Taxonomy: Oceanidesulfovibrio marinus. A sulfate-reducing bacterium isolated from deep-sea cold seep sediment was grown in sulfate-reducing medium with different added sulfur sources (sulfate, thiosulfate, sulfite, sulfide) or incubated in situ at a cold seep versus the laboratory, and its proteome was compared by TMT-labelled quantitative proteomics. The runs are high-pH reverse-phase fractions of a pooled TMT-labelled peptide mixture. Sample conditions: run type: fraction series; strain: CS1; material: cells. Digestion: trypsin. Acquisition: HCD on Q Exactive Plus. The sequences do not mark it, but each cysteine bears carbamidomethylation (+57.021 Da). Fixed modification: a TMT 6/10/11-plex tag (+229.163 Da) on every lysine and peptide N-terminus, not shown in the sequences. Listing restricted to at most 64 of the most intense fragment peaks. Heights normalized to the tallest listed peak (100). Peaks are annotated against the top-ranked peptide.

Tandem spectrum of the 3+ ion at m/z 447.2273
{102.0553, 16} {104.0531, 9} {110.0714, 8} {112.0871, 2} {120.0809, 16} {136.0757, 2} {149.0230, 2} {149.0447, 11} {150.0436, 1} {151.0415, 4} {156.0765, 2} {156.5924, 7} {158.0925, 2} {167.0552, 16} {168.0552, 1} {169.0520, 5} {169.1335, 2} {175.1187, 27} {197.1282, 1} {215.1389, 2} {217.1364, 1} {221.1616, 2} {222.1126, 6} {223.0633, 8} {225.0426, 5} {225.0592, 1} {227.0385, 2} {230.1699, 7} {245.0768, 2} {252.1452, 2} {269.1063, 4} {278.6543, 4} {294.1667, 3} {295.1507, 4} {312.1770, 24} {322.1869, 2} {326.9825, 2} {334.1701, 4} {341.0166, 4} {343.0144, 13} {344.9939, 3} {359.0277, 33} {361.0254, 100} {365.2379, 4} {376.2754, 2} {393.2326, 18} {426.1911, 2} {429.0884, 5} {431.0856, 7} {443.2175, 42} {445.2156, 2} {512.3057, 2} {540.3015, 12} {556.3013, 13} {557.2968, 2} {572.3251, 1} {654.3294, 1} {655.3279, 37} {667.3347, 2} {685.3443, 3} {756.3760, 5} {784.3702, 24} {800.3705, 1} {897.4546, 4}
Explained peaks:
ion	m/z
y1	175.1187
y2	312.1770
y2++	156.5924
y3	443.2175
y3++	222.1126
y4	556.3013
y4++	278.6543
y5	685.3443
y6	800.3705
b1	393.2326
b2	540.3015
b3	655.3279
b4	784.3702
b5	897.4546
y1-NH3	158.0925
y2-H2O	294.1667
y2-NH3	295.1507
y3-NH3	426.1911
y5-H2O	667.3347
y5-H2O++	334.1701
a1	365.2379
a2	512.3057
a4	756.3760
int. DE	245.0768
int. MH	269.1063
E immonium	102.0553
M immonium	104.0531
H immonium	110.0714
R-NH3 immonium	112.0871
F immonium	120.0809
Y immonium	136.0757
whole tag	230.1699
Suggested sequence: YFDELMHR [99%]
Modified residues: only the fixed ones
Formula: C58[13C]4H91N14[15N]O16S
Calculated mass: 1338.6593 Da
Matched intensity: 56%
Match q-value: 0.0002
Observed mass: 1338.660 Da